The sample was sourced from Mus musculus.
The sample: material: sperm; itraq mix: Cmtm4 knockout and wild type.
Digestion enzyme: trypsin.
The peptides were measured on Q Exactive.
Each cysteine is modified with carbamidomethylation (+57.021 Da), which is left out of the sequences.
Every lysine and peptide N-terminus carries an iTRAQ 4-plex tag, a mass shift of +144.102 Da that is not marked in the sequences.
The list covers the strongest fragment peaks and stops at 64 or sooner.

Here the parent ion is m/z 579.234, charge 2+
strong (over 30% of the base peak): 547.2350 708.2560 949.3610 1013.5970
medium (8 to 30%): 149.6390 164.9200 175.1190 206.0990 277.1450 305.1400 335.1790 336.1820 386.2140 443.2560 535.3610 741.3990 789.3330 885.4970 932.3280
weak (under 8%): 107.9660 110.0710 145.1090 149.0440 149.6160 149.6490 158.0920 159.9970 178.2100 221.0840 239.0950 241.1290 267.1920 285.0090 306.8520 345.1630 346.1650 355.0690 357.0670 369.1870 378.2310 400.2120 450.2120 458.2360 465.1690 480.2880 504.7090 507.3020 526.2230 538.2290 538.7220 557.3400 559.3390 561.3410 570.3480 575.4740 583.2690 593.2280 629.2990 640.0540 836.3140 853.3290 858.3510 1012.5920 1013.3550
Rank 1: CCQDQM[+15.9949]R
ID confidence: very high
Mods: oxidation on M6
Bonds covered: 6 of 6
Protein's organism: Mus musculus
Precursor neutral mass: 1156.453 Da
Ions assigned: cleaved tag (145.1090), y1-NH3 (158.0920), y1 (175.1190), a1 (277.1450), b1 (305.1400), y3-CH4SO (386.2140), y3 (450.2120), b2 (465.1690), parent-CH4SO 2+ (547.2350), b3 (593.2280), y5-CH4SO (629.2990), b4 (708.2560), y6-CH4SO (789.3330), b5 (836.3140), y6 (853.3290)